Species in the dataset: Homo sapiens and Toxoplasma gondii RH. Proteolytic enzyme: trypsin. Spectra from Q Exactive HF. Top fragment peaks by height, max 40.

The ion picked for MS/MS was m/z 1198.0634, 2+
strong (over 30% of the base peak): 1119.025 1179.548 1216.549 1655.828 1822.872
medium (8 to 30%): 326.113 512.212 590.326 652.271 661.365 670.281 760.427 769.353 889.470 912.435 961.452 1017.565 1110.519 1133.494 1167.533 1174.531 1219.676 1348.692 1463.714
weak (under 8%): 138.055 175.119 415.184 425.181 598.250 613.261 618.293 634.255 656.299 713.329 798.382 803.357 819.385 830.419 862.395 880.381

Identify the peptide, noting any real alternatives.
  SAPSETTEEDETTKEVAGSAVTR - 99%

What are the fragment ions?
175.119 = y1; 590.326 = y6; 661.365 = y7; 760.427 = y8; 889.470 = y9; 1017.565 = y10; 1219.676 = y12; 1348.692 = y13; 1463.714 = y14; 1822.872 = y17; 1119.025 = y21^2; 803.357 = b8; 1110.519 = y21-NH3^2; 656.299 = b7-H2O; 415.184 = int. PSET

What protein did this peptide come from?
DNA-binding protein HU, putative (BN1205_068750, B9Q8C4, Toxoplasma gondii), residues 101 to 123.

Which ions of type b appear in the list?
b8.

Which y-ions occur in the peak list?
y1, y6, y7, y8, y9, y10, y12, y13, y14, y17 and y21.